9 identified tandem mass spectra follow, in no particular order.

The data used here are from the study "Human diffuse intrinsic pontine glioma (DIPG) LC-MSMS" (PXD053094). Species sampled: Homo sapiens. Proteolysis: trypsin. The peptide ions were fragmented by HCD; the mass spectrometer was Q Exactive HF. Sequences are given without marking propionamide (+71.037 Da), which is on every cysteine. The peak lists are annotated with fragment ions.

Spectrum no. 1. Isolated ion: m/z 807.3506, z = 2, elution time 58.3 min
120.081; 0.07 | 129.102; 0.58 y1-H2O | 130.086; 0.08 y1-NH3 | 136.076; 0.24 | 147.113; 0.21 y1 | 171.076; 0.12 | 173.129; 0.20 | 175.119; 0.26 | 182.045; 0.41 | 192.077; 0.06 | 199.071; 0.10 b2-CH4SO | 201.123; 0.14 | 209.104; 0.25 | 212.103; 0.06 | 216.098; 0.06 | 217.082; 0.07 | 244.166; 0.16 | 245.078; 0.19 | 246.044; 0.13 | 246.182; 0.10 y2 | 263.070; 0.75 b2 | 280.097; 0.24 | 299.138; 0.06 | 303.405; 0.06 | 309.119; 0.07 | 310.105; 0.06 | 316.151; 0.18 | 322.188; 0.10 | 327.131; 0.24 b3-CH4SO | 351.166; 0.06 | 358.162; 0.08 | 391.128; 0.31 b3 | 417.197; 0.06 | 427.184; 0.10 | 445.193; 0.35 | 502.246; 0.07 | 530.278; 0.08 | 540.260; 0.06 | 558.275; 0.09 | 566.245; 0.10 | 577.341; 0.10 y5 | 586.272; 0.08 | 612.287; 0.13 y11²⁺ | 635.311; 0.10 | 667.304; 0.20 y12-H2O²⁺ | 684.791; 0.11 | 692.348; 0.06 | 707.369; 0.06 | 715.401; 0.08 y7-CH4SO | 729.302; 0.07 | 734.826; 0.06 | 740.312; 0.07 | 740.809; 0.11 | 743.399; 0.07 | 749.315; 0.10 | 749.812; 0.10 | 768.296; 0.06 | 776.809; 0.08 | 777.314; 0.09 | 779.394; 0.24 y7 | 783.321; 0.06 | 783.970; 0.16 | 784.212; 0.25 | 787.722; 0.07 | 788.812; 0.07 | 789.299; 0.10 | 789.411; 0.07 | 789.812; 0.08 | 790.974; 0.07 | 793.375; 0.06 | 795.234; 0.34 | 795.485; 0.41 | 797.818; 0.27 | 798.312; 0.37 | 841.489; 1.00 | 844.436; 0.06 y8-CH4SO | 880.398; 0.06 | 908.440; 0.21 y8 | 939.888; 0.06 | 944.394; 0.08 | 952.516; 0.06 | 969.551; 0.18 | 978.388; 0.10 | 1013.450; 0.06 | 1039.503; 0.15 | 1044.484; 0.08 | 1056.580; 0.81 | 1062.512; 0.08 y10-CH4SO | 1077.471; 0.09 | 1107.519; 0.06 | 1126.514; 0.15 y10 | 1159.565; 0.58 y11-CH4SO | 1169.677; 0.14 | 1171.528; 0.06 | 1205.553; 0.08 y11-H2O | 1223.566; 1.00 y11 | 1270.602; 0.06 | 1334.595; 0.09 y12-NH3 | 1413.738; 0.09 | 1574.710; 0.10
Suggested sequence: DM[Oxidation]QPSMESDM[Oxidation]ALVK
ID confidence: very strong
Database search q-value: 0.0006

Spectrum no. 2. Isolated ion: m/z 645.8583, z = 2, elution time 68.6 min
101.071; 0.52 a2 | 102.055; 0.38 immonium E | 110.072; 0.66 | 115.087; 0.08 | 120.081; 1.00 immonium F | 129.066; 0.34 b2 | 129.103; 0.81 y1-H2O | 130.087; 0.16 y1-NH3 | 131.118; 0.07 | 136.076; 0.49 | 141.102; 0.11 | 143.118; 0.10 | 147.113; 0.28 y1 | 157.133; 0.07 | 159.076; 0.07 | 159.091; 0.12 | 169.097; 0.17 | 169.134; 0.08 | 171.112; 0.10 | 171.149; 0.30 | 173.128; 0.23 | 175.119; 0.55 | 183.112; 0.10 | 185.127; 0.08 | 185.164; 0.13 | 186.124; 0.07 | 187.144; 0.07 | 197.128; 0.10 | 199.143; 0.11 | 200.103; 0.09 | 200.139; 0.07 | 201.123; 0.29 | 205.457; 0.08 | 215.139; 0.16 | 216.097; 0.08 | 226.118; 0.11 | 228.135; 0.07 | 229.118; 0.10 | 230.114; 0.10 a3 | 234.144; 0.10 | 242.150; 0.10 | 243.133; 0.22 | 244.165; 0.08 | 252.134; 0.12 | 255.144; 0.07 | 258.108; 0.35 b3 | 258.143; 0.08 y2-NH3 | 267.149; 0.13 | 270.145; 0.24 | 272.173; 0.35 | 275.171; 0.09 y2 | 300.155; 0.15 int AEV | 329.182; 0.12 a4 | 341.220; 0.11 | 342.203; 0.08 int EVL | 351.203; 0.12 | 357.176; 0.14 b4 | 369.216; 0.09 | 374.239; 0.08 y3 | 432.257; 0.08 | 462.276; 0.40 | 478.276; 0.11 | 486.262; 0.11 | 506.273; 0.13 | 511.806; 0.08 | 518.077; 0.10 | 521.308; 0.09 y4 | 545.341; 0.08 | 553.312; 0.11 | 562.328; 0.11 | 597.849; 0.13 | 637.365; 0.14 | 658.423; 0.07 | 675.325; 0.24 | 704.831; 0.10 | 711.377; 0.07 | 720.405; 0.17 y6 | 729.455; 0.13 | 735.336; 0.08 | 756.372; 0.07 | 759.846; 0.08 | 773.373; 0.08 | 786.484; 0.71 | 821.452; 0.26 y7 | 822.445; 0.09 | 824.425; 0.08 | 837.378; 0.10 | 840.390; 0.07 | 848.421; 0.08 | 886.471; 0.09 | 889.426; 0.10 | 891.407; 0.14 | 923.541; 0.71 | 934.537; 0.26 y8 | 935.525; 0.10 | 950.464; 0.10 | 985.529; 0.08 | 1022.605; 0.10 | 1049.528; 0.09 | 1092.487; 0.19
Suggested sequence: GAEVLTAQFVQK
ID confidence: very strong
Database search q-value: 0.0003

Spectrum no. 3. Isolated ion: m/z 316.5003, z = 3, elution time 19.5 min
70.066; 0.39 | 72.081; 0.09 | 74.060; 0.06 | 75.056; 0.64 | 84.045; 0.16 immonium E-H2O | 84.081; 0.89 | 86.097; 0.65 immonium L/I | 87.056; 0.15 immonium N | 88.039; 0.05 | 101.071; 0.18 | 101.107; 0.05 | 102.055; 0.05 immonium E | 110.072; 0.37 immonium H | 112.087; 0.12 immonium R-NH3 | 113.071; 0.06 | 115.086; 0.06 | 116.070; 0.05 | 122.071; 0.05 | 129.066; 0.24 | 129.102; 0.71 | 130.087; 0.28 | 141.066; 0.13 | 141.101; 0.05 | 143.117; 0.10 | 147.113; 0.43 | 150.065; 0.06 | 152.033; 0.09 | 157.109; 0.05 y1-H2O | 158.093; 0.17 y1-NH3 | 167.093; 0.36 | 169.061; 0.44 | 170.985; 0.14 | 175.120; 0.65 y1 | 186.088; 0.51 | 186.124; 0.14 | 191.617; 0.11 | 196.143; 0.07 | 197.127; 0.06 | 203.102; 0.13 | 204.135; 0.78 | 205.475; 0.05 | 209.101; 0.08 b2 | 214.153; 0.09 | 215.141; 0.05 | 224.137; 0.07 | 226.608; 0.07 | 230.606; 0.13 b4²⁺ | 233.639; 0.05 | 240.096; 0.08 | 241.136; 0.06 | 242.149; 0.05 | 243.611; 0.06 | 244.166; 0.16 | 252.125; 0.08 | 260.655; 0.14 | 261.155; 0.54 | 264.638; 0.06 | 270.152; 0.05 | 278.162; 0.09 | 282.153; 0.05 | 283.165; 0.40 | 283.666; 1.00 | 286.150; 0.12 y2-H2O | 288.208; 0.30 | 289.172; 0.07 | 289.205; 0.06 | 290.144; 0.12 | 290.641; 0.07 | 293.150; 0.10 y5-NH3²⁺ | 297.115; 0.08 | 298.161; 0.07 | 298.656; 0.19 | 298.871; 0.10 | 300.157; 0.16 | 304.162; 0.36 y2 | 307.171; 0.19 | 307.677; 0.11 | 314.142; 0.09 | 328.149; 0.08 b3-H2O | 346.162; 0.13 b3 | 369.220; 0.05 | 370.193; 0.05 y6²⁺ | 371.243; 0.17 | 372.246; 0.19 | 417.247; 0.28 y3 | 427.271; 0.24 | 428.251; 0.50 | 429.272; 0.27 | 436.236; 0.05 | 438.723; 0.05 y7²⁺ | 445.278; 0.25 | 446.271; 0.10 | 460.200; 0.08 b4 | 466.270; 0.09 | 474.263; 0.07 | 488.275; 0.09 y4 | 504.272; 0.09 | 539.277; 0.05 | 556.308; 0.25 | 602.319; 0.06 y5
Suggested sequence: AHHNALER
ID confidence: very strong
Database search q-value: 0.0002

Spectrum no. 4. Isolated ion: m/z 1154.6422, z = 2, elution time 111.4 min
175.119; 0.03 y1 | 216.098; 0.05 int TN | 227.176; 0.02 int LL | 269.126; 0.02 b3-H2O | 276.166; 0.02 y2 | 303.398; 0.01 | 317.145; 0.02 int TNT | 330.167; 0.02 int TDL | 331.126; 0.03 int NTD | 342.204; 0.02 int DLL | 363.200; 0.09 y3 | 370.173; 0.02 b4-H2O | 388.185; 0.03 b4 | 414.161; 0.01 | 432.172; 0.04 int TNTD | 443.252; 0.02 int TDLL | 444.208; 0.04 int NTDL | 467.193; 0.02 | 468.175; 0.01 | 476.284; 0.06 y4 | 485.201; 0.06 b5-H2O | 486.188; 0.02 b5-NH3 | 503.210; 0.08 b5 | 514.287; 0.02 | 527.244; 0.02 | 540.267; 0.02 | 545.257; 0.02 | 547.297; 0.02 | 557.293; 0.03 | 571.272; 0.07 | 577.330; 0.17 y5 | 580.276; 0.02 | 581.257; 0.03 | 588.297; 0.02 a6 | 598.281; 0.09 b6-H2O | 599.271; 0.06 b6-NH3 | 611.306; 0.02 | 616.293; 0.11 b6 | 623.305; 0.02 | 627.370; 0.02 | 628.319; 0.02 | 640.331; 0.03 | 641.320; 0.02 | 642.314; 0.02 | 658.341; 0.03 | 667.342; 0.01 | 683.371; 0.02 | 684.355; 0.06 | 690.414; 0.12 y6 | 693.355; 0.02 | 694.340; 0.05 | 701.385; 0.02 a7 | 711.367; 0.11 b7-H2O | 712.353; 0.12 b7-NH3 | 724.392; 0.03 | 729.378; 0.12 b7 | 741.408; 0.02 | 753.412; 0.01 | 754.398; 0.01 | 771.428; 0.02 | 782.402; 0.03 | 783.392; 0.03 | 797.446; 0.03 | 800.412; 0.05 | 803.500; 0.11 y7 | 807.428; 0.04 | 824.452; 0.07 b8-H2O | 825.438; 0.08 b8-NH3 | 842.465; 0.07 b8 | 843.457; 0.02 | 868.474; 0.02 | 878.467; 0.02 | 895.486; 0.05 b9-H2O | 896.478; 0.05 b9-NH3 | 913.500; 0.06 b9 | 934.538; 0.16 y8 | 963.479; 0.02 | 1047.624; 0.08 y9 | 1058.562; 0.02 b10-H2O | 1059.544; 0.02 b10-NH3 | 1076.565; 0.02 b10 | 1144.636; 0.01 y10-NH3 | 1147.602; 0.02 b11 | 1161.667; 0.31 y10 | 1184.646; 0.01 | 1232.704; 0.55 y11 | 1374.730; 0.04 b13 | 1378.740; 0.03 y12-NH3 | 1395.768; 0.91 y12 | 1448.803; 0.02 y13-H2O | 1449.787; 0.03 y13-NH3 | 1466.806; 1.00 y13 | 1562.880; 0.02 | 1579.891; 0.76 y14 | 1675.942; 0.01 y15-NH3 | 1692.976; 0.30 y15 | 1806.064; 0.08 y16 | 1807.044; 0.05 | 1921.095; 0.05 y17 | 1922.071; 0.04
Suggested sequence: ATNTDLLLAYANLMLLTLSTR
ID confidence: very strong
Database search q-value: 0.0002

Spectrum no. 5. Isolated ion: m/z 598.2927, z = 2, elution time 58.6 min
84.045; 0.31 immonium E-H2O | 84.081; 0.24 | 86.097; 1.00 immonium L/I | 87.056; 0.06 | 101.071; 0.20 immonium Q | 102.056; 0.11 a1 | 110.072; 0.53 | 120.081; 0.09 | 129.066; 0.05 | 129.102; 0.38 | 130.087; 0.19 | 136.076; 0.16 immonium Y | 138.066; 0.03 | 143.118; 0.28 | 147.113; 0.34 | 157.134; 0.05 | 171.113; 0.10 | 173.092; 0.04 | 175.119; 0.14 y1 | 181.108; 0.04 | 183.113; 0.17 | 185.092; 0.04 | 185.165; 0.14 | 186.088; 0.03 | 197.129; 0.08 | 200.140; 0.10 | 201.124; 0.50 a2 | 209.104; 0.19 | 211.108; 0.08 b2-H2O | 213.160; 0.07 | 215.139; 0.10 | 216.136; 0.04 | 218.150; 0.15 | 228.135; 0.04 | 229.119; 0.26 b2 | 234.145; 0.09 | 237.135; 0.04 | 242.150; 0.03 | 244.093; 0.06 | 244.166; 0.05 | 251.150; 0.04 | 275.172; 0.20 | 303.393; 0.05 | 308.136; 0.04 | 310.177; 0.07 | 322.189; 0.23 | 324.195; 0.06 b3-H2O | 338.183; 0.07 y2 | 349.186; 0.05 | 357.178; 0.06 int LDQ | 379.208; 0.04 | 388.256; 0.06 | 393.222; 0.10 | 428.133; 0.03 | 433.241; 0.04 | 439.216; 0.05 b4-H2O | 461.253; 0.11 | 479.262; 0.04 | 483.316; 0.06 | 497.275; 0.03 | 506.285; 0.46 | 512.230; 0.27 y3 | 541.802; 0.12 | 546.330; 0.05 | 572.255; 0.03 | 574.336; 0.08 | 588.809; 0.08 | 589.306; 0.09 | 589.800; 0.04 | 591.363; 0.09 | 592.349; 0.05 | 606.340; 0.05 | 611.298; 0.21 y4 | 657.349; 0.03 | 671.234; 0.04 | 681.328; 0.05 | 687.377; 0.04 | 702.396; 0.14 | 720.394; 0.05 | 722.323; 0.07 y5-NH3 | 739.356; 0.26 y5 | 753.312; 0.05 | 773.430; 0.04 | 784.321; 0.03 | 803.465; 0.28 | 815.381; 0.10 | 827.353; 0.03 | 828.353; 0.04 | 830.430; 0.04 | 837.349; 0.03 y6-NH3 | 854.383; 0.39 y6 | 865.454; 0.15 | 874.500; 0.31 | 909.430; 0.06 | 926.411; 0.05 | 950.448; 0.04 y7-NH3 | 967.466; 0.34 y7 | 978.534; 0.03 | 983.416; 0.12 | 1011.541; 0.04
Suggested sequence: EVLDQVCYR
ID confidence: very strong
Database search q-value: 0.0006

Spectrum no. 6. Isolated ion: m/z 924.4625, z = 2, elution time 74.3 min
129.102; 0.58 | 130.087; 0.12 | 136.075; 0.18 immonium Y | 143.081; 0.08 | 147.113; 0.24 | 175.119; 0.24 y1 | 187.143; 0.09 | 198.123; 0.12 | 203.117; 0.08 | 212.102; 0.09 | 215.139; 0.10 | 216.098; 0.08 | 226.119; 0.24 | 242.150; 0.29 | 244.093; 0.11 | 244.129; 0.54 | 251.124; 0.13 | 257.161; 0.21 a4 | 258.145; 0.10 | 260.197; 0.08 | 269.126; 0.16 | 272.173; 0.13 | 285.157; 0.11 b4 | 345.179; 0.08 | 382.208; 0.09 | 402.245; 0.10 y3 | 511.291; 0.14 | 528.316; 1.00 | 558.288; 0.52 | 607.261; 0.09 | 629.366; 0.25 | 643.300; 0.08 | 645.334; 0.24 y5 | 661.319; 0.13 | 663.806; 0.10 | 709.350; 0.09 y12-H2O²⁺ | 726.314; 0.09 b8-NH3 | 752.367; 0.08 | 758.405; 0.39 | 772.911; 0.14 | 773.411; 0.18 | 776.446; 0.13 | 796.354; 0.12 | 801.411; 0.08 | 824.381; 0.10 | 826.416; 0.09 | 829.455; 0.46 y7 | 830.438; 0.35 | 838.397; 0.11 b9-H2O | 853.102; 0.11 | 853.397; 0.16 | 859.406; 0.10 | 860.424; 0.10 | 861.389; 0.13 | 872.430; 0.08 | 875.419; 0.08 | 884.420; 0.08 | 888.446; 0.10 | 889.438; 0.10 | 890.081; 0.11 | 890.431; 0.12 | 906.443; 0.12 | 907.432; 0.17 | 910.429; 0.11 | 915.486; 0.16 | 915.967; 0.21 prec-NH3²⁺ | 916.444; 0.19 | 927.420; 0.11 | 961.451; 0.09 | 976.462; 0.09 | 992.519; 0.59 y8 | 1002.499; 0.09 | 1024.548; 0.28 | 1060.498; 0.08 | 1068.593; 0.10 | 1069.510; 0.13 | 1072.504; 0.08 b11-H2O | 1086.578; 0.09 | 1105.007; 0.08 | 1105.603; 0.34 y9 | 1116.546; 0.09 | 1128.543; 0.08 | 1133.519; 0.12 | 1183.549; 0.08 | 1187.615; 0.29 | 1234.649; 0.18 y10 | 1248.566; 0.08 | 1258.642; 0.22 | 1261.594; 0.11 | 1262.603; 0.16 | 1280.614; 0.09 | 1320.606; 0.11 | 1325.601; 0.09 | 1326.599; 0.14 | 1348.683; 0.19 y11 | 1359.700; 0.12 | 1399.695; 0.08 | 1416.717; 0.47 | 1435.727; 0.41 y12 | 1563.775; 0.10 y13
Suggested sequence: GGGLQSNELYALNENIR
ID confidence: very strong
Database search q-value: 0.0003

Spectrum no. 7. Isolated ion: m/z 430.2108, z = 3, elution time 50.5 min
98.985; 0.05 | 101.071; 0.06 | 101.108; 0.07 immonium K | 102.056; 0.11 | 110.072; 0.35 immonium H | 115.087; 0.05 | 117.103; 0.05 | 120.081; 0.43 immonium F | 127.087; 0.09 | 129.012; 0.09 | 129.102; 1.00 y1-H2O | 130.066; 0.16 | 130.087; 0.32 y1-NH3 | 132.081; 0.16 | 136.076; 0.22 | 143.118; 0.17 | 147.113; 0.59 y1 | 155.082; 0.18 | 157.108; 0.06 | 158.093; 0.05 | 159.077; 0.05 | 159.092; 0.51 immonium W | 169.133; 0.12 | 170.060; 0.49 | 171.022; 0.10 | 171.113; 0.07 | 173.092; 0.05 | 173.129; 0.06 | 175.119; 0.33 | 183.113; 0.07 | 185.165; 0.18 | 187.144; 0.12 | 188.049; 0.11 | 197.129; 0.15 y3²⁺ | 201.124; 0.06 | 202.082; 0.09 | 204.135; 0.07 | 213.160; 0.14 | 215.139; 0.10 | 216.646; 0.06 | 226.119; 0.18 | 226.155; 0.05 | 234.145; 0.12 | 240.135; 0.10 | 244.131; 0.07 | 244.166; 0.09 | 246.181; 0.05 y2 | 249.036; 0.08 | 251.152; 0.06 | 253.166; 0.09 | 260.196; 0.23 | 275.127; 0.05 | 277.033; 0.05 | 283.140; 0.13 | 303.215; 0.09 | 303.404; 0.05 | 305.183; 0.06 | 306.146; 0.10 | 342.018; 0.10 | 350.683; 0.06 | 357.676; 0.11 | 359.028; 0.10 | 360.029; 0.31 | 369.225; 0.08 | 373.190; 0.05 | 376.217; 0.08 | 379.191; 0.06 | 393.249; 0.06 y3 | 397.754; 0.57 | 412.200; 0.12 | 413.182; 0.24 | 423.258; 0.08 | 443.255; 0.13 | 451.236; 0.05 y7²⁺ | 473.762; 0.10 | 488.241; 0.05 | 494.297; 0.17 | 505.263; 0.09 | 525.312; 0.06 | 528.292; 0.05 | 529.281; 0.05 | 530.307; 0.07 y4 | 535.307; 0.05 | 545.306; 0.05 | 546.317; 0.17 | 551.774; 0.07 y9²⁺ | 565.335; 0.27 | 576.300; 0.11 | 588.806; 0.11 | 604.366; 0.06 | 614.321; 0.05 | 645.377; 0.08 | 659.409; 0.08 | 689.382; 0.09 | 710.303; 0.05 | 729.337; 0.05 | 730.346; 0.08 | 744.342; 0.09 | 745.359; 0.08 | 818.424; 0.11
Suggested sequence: WSNSFHHFVK
ID confidence: very strong
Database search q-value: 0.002

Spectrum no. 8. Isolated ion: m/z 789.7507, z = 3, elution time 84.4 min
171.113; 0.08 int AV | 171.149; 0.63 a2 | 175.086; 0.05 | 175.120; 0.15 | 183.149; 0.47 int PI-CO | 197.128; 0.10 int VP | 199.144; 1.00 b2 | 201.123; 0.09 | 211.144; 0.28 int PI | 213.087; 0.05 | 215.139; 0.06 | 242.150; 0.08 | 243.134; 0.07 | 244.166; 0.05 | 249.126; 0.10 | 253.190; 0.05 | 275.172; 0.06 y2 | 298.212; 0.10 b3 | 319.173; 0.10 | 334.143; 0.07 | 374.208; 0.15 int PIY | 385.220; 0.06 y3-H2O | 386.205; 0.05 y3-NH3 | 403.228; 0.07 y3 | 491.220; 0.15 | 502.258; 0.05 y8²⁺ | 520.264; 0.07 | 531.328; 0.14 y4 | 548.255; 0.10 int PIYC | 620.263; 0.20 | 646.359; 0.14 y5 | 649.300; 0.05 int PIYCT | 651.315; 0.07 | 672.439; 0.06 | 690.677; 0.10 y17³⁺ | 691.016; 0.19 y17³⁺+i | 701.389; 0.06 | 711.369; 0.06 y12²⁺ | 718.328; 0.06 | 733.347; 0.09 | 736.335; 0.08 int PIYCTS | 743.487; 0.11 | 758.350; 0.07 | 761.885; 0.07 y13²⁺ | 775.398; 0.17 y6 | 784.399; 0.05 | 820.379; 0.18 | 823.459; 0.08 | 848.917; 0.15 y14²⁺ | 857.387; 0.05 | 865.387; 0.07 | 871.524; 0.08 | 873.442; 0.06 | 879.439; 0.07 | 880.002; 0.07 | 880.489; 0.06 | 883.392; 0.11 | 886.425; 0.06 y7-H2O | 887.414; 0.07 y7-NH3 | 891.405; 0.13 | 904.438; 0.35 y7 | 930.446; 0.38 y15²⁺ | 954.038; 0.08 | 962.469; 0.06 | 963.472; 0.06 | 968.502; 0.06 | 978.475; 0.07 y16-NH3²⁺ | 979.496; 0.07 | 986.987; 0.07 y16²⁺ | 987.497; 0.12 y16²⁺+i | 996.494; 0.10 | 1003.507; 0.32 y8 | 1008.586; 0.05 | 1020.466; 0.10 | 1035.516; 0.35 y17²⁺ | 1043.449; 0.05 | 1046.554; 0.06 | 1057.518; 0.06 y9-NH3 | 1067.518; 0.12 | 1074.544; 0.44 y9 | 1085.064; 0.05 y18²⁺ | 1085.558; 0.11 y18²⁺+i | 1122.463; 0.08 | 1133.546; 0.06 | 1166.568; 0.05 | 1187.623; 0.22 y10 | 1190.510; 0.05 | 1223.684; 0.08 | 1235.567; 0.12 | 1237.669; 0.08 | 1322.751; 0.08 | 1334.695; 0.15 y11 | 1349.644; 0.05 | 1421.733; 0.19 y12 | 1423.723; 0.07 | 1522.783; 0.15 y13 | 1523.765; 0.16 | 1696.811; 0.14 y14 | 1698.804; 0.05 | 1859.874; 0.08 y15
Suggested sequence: VVVPIYCTSFLAVEEDKQQK
ID confidence: very strong
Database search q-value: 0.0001

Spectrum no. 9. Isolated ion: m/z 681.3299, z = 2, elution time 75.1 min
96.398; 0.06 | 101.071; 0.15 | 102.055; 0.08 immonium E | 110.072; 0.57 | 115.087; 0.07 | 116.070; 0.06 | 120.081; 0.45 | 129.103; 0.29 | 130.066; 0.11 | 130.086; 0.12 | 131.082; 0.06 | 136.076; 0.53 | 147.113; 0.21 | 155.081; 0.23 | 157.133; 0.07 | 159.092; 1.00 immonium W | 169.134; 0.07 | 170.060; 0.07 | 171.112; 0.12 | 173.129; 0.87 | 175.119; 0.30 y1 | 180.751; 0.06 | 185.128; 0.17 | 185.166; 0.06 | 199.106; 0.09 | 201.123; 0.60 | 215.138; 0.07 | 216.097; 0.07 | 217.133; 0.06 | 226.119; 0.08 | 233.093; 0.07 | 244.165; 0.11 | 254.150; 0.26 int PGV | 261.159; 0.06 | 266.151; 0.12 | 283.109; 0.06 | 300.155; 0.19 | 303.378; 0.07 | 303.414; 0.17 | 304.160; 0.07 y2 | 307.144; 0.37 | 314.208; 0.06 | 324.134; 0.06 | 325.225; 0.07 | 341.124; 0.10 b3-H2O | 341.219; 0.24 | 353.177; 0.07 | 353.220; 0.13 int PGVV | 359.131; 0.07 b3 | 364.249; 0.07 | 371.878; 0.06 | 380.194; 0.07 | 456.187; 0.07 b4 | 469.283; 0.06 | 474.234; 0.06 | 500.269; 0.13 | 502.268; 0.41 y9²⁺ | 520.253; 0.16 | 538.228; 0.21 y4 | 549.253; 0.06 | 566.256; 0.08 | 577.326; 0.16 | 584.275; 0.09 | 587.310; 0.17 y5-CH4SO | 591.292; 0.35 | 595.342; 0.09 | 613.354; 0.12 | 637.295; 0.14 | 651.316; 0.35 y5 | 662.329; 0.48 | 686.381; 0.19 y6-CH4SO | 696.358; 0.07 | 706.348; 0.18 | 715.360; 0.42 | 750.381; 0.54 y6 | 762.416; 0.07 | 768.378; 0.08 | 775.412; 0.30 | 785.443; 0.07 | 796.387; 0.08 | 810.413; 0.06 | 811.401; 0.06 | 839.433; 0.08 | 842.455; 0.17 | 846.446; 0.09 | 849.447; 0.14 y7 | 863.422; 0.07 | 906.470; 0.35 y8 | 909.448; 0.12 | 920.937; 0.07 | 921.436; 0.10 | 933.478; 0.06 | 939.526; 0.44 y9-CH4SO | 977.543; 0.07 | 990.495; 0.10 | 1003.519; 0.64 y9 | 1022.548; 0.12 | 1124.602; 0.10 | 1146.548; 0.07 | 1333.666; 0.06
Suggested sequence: GDWPGVVLSM[Oxidation]ER
ID confidence: very strong
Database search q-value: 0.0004